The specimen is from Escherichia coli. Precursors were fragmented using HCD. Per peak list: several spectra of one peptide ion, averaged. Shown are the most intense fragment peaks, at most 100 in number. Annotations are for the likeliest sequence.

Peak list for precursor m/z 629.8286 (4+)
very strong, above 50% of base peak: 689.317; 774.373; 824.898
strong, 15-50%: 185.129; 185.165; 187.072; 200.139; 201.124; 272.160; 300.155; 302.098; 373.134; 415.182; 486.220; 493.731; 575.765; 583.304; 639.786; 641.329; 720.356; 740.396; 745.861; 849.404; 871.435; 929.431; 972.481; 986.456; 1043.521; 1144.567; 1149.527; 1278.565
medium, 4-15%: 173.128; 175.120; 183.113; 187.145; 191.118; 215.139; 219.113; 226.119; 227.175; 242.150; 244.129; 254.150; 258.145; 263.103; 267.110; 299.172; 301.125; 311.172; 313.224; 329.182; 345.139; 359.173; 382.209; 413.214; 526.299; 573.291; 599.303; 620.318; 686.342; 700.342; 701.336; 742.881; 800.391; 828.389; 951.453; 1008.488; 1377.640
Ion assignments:
y2-H2O: 258.145
b3: 359.173
y3: 413.214
y4: 526.299
y11-H2O++: 620.318
y5: 641.329
y13++: 686.342
y6: 740.396
y14++: 742.881
y7: 871.435
y8: 972.481
y9: 1043.521
y10: 1144.567
Match: SRDIRADFALGGITATMVDLHEK, almost certain, 99%
Theoretical neutral mass: 2515.2853 Da | Share of listed intensity explained: 18% | Bond coverage: 11 of 22 | Protein match: Citrate lyase alpha chain (citF, P75726) | Position in protein: 295-317